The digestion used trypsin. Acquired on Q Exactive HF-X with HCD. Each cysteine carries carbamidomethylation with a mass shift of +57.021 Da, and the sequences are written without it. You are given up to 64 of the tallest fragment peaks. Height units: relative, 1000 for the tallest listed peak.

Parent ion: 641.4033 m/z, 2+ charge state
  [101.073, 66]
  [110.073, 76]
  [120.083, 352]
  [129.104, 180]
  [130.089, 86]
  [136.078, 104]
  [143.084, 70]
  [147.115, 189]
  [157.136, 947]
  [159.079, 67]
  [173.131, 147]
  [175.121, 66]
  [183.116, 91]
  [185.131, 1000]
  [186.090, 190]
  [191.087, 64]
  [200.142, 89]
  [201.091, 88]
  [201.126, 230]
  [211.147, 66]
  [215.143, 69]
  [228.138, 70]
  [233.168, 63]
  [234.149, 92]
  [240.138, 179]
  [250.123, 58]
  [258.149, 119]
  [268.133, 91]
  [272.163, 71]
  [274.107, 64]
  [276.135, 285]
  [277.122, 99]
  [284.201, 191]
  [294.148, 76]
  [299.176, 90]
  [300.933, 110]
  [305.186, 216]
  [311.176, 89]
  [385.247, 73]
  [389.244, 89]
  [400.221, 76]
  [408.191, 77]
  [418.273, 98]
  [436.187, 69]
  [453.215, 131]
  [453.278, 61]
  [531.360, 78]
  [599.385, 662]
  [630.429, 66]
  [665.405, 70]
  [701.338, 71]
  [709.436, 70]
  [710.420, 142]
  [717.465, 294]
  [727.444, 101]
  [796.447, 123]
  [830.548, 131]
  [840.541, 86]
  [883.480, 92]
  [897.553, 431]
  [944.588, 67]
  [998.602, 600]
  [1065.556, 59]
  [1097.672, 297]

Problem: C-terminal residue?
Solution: Lysine (K).

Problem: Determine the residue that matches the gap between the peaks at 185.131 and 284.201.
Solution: The gap comes to 99.070. The residue that fits is valine (V), residue mass 99.068.

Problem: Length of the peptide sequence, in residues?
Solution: Its length is 12 residues.

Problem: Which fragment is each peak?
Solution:
ion	m/z
y1 +K	147.115
y3 +IE	389.244
y5 +PL	599.385
y6 +Q	727.444
y8 +GL	897.553
y9 +T	998.602
y10 +V	1097.672
b2 +AI	185.131
b3 +V	284.201
b4 +T	385.247
y1-H2O	129.104
y1-NH3	130.089
y2-H2O	258.149
y6-H2O	709.436
y6-NH3	710.420
b7-H2O	665.405
a2	157.136
int TG	159.079
int VT-CO	173.131
int VT-H2O	183.116
int VT	201.126
int PL	211.147
int TGL	272.163
int GLQ	299.176
int TGLQ	400.221
int PLIE	453.278
imm. Q	101.073

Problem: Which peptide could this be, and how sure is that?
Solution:
  AIVTGLQPLIEK	confident, 99%

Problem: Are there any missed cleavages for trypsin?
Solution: Zero.

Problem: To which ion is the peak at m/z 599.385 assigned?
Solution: At m/z 599.385: y5, corresponding to the last 5 residues (PLIEK), charge 1+.

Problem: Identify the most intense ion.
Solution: Ion: b2. m/z: 185.131. Corresponds to the first 2 residues (AI), charge 1+.

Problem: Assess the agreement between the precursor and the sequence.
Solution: That is an error of +16.9 ppm, since the calculated m/z is 641.3925.